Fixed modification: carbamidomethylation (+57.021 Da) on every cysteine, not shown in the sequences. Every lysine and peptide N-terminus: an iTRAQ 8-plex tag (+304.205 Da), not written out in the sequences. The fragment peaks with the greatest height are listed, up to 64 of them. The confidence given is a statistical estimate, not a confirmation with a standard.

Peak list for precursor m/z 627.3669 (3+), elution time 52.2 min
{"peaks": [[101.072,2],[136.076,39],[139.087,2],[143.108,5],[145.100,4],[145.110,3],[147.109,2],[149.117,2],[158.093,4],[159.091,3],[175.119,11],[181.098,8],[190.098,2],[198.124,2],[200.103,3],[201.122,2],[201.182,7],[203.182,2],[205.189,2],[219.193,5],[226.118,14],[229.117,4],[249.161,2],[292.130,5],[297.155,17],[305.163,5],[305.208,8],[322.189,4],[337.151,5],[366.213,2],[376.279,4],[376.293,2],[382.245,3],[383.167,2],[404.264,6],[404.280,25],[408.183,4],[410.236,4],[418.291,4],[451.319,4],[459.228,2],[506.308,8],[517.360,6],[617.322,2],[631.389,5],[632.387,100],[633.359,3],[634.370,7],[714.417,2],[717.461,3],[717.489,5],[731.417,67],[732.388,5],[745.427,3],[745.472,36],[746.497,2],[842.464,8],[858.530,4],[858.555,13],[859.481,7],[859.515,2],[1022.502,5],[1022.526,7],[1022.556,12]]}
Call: VLDIIYQPQAIFR 0.99
Chemical formula: C82[13C]7H142N21[15N]O22
Calculated monoisotopic mass: 1879.0874 Da
Matched intensity: 74%
Cleavages seen: 11 of 12
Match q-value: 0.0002
From protein: NLE domain-containing protein (NAGS, A0ABI7YHR2)
Neutral mass: 1879.079 Da
Peak assignments:
175.119  y1
322.189  y2
506.308  y4
634.370  y5
731.417  y6
366.213  y6++
859.481  y7
1022.556  y8
404.280  b1
517.360  b2
632.387  b3
745.472  b4
858.555  b5
158.093  y1-NH3
305.163  y2-NH3
842.464  y7-NH3
376.279  a1
198.124  int QP-CO
200.103  int QA
201.122  int LD-CO
226.118  int QP
229.117  int LD
292.130  int YQ
297.155  int PQA
101.072  Q immonium
136.076  Y immonium

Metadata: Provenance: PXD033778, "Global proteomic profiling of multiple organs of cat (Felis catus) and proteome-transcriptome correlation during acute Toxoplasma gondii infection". The sample was sourced from Felis catus. Sample details: time: 7 days post-infection. Protein cleavage by trypsin. What were the spectra measured on? TripleTOF 5600.